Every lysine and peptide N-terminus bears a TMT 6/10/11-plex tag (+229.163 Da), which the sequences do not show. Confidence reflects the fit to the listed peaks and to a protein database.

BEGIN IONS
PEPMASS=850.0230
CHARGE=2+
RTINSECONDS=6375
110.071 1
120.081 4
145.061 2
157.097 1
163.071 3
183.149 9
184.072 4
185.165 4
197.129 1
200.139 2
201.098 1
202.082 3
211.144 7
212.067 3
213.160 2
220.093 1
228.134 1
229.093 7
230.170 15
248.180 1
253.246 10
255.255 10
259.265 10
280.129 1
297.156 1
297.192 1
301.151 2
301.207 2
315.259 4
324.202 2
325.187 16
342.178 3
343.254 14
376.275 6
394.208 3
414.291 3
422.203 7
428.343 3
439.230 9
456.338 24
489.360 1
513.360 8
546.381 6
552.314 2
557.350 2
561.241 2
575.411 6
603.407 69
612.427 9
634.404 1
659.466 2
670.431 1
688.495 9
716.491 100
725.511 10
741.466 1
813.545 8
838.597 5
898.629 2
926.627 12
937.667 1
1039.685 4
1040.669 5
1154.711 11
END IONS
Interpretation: LIFIPINNIIVGSG
Confidence: secure, 99%
Chemical formula: C78[13C]4H136N17[15N]O20
Error: +1.9 ppm
Explained intensity: 75%
Cleavages seen: 10 of 13
Protein match: Protein transport protein Sec61 subunit gamma (KIW84_040530, A0A9D5AIP6)
Species: Pisum sativum
Precursor neutral mass: 1698.031 Da
Ion assignments: immonium F (120.081); y2-18 (145.061); internal-VG (157.097); y2 (163.071); internal-IP-28 (183.149); internal-IV-28 (185.165); internal-IN-28 (200.139); internal-NN-28 (201.098); y3-18 (202.082); internal-IP (211.144); internal-IV (213.160); y3 (220.093); internal-IN (228.134); internal-NN (229.093); tag ion (230.170); y4-18 (301.151); a1 (315.259); internal-PIN (325.187); internal-INN (342.178); b1 (343.254); a2 (428.343); internal-PINN (439.230); b2 (456.338); internal-PINNI (552.314); a3 (575.411); b3 (603.407); a4 (688.495); b4 (716.491); b5 (813.545); a6 (898.629); b6 (926.627); b7 (1040.669); b8 (1154.711)

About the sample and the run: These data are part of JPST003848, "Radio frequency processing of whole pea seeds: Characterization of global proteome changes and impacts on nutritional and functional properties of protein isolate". Sampled organism(s): Lathyrus oleraceus subsp. oleraceus. Sample conditions: material: seed protein isolate. The peptides come from proteins digested with trypsin. Data were collected on Q Exactive.